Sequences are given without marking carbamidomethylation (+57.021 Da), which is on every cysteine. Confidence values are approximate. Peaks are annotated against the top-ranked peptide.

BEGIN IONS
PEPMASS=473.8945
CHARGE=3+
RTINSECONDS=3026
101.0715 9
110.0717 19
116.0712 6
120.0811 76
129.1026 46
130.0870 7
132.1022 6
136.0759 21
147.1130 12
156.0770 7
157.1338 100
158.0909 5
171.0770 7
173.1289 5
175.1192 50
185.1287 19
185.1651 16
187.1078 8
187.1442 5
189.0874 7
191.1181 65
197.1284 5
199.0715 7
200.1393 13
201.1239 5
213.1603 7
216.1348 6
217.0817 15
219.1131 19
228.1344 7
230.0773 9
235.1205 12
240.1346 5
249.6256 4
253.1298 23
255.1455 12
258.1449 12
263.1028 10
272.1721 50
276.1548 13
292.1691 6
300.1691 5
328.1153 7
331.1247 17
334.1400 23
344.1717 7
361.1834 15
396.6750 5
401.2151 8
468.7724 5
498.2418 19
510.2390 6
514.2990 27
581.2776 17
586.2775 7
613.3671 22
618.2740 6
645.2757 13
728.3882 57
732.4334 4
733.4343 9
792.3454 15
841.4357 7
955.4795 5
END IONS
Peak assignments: 110.0717 imm. H; 120.0811 imm. F; 157.1338 a2; 158.0909 y1-17; 175.1192 y1; 185.1287 b2; 249.6256 y4^2+; 331.1247 internal TDN; 361.1834 y3; 396.6750 y6^2+; 498.2418 y4; 510.2390 y8^2+; 581.2776 y5-64; 586.2775 y10-64^2+; 618.2740 y10^2+; 645.2757 y5; 792.3454 y6; 841.4357 y7-64; 955.4795 y8-64
First choice: AITDNLFM[Oxidation]HGER (0.99)
PTMs: oxidation on M8
Monoisotopic mass: 1418.6612 Da
Precursor mass error: +0.3 ppm
Intensity explained: 39%
Backbone bonds with an ion: 7 of 11
Protein match: Transcobalamin 1 (TCN1, A0A0B4UD87)
Position in protein: 169-180

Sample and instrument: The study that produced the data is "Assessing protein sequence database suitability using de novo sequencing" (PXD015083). Sample conditions: organism: Leucoraja erinacea (little skate); material: ampullae of Lorenzini hydrogel; extract: tryptic digest, MCX solid phase extraction. Proteins were proteolysed with trypsin. Fragmentation method: HCD.